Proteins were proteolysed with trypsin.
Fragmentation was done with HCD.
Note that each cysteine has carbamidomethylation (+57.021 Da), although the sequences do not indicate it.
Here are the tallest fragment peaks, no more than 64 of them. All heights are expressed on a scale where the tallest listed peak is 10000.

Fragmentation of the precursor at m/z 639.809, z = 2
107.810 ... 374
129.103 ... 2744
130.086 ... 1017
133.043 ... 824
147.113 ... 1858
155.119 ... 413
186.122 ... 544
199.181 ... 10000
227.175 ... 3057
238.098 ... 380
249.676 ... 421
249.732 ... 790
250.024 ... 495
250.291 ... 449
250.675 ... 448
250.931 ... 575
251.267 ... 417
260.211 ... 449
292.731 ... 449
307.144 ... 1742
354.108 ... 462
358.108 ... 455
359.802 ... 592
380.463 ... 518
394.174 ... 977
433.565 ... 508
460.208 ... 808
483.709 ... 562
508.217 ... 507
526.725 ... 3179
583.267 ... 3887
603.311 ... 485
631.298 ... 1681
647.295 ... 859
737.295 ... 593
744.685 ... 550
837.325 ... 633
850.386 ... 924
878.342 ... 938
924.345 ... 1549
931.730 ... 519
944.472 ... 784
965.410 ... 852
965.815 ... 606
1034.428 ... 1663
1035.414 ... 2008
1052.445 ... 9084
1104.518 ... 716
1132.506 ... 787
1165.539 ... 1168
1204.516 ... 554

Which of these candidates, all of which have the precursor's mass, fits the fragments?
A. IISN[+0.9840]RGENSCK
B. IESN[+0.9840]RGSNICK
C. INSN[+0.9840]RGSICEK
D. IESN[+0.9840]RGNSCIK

Which one? A, IISN[+0.9840]RGENSCK.

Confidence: high, 98%
Matched peaks:
  199.181 a2
  1052.445 y9
  583.267 y10^2
  526.725 y9^2
  227.175 b2
  129.103 y1-18
  1035.414 y9-17
  147.113 y1
  307.144 y2
  631.298 precursor-17^2
  1034.428 y9-18
  1165.539 y10
  130.086 y1-17
  394.174 y3
  850.386 y7
  965.410 y8
  133.043 C(cam) immonium
  1132.506 b10
  1104.518 a10
  508.217 y4